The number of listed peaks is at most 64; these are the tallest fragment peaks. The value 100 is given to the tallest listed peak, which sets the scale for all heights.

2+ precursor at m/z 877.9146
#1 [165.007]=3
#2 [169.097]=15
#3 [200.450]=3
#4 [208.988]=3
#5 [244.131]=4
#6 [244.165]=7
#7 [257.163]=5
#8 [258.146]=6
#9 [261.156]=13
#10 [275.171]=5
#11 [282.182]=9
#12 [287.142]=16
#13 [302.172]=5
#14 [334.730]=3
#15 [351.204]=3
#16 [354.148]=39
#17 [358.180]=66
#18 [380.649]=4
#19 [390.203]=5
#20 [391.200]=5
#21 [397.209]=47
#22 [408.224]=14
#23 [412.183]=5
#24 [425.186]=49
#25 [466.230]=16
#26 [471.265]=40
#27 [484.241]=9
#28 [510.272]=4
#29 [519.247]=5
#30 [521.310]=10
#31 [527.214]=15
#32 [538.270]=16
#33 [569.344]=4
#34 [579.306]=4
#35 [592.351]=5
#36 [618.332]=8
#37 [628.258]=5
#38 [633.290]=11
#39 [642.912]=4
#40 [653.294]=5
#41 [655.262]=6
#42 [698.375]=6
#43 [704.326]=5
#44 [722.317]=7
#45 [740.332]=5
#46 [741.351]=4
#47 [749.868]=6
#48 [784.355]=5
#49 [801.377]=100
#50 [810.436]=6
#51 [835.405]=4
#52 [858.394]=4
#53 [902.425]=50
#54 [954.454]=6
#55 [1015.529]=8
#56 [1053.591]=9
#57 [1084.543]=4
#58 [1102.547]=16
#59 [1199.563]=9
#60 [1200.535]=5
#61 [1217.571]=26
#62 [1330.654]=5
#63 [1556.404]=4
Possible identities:
* C[+39.9949]IPALDSLTPANEDQK (prob. 75%)
Interpreted peaks: 275.171 y2 +QK | 390.203 y3 +D | 519.247 y4 +E | 633.290 y5 +N | 704.326 y6 +A | 801.377 y7 +P | 902.425 y8 +T | 1102.547 y10 +SL | 1217.571 y11 +D | 1330.654 y12 +L | 749.868 y14^2 +PA | 354.148 b3 +C[+39.9949]IP | 425.186 b4 +A | 538.270 b5 +L | 653.294 b6 +D | 740.332 b7 +S | 954.454 b9 +LT | 257.163 y2-18 | 258.146 y2-17 | 784.355 y7-17 | 1084.543 y10-18 | 1199.563 y11-18 | 1200.535 y11-17 | 741.351 y14-17^2 | 722.317 b7-18 | 835.405 b8-18 | 169.097 int. PA | 282.182 int. IPA | 302.172 int. SLT | 397.209 int. PALD | 412.183 int. PANE | 484.241 int. PALDS | 527.214 int. PANED

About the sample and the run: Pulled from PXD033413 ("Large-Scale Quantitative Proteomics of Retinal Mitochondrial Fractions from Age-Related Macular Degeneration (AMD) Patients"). The analysed material came from Homo sapiens. Sample conditions: material: retinal pigment epithelium, organelle-enriched fraction; clinical group: early AMD (Minnesota Grading System stage 2). Protease used: trypsin. The mass spectrometer was Orbitrap Fusion Lumos.